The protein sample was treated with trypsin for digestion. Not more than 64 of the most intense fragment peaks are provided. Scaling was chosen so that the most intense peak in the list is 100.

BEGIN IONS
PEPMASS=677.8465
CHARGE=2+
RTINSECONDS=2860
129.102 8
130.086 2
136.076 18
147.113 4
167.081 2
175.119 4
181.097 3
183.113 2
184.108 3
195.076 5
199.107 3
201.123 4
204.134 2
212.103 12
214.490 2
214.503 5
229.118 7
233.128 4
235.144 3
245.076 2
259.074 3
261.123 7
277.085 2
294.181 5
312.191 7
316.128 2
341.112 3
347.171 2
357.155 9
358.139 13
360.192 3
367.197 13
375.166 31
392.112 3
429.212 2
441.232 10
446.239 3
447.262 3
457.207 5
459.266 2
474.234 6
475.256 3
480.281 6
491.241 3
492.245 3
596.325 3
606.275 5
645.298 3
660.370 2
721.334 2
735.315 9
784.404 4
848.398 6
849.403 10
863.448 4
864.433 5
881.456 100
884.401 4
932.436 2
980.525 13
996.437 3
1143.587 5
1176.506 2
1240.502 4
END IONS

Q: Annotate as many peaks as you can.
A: 136.076 (Y immonium), 175.119 (y1+), 181.097 (int(PT-H2O)), 184.108 (a2+), 195.076 (b2-NH3+), 199.107 (int(PT)), 212.103 (b2+), 233.128 (int(PY-CO)), 261.123 (int(PY)), 347.171 (a3+), 357.155 (b3-H2O+), 358.139 (b3-NH3+), 360.192 (int(PYV)), 375.166 (b3+), 441.232 (y8++), 446.239 (a4+), 457.207 (b4-NH3+), 459.266 (y4+), 474.234 (b4+), 596.325 (y5+), 784.404 (y7+), 863.448 (y8-H2O+), 864.433 (y8-NH3+), 881.456 (y8+), 980.525 (y9+), 1143.587 (y10+)

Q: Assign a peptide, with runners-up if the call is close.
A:
1. NPYVPTSHANVR | 99%

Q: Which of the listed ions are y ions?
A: y1, y4, y5, y7, y8, y9 and y10.

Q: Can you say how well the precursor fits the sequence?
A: Error in ppm: -0.4 (calculated m/z 677.8468).